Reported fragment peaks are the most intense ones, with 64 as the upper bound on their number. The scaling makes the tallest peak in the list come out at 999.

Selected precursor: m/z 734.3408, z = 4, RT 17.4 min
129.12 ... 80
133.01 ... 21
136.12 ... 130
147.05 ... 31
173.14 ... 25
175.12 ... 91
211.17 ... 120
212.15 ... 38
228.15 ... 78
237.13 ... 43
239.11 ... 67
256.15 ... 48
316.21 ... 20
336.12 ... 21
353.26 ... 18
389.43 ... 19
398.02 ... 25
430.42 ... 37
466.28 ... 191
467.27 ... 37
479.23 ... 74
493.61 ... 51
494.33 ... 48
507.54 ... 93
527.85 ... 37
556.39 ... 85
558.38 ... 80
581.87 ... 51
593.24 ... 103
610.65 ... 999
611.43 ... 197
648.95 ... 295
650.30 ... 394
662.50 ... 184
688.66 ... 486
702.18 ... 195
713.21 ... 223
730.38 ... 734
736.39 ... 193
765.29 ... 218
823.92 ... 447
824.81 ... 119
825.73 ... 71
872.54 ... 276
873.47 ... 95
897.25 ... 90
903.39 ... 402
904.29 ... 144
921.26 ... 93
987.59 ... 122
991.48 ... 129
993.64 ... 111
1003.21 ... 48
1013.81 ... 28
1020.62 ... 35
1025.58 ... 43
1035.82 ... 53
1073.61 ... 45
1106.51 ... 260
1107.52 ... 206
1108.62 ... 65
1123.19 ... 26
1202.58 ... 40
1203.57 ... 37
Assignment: ARPTTDSFDDYPPRRGDDSFGDKYR (confidence 90%)
PTMs: none; Theoretical neutral mass: 2933.3329 Da; Precursor mass error: +0.4 ppm; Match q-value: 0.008; Protein's organism: Mus musculus; Stretches of unproven order: A1-R2, P3-D6, S7-D9, Y11-P13, R14-D17, S19-D22, K23-Y24
Fragment ions:
- 136.12: imm. Y
- 175.12: y1
- 211.17: b2-NH3
- 228.15: b2
- 466.28: y3
- 467.27: y3 isotope
- 494.33: y8++
- 610.65: y15+++
- 648.95: y16+++
- 650.30: b17+++
- 688.66: b18+++
- 736.39: y12++
- 765.29: y19+++
- 823.92: b22+++
- 872.54: y7
- 873.47: y7 isotope
- 903.39: y23+++
- 987.59: y8
- 991.48: b9
- 1106.51: b10
- 1107.52: b10 isotope

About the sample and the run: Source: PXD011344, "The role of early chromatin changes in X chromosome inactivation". Sample: Mus musculus. Nuclear extracts, anti-FLAG M2 magnetic bead IP, on-bead trypsin/LysC digestion, C18 StageTip desalting; nano-LC on 50 cm C18 column, 100 min gradient, Orbitrap Fusion with HCD fragmentation and ion trap MS2; label-free quantification. Recorded for this sample: strain: TX1072 female embryonic stem cell line or derived clone; material: embryonic stem cell nuclear extract; extract: anti-FLAG immunoprecipitation, on-bead digest. The protein sample was treated with trypsin for digestion. The spectra come from Orbitrap Fusion, and fragmentation was by HCD. Low-resolution MS/MS; allow 0.5 m/z on fragment masses.